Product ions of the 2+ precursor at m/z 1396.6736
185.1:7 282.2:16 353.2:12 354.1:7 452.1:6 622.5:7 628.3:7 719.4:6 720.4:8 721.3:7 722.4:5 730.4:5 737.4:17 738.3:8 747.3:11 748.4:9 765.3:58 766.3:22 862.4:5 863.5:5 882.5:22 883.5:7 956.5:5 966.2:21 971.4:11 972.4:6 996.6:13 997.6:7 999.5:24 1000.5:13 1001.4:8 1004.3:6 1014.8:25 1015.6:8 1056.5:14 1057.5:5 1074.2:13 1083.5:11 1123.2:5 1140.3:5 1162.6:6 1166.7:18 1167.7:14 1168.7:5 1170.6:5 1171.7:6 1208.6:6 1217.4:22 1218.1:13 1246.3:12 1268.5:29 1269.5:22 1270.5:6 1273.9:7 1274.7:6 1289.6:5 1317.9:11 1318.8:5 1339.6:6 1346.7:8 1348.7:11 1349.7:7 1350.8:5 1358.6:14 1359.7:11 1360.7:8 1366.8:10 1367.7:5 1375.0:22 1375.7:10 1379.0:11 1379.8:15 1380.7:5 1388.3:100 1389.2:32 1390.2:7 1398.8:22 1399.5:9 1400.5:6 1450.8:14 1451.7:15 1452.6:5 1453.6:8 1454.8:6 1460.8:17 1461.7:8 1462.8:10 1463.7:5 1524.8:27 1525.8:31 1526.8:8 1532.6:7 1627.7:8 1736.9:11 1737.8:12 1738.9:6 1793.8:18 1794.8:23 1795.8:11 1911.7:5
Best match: TGSGGPGNHPHGPDASAEGLNPYGLVAPR[Label:13C(6)15N(4)], 0.99
Modified residues: a heavy SILAC label on R29
Precursor error: +0.9 ppm
Intensity explained: 51%
Protein: Fermitin family homolog 3 (FERMT3, Q86UX7)
Residues: 482-510
Protein's organism: Homo sapiens
Precursor neutral mass: 2791.333 Da
Order taken from the database: T1-G2, S3-G5, P6-G7, P13-D14, A17-E18, G19-L20, P22-Y23, G24-L25
Ions assigned: 185.1 = y1; 282.2 = y2; 353.2 = y3; 452.1 = y4; 622.5 = y6; 628.3 = b8; 737.4 = a9; 747.3 = b9-H2O; 765.3 = b9; 766.3 = b9 M+1; 862.4 = b10; 882.5 = y8; 883.5 = y8 M+1; 966.2 = y19++; 971.4 = a11; 996.6 = y9; 997.6 = y9 M+1; 999.5 = b11; 1000.5 = b11 M+1; 1014.8 = y20++; 1056.5 = b12; 1057.5 = b12 M+1; 1074.2 = y21-H2O++; 1140.3 = y22++; 1166.7 = y11; 1167.7 = y11 M+1; 1217.4 = y24++; 1268.5 = b14; 1269.5 = b14 M+1; 1317.9 = y27++; 1339.6 = b15; 1348.7 = y13-H2O; 1366.8 = y13; 1367.7 = y13 M+1; 1453.6 = y14; 1454.8 = y14 M+1; 1524.8 = y15; 1525.8 = y15 M+1; 1736.9 = y17; 1737.8 = y17 M+1; 1793.8 = y18; 1794.8 = y18 M+1

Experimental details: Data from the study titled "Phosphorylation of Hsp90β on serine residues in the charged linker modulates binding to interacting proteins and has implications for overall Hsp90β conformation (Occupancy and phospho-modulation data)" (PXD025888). Derived from Homo sapiens. Acquisition was done on Orbitrap Fusion. Fragment masses are of low resolution, good to about 0.5 m/z.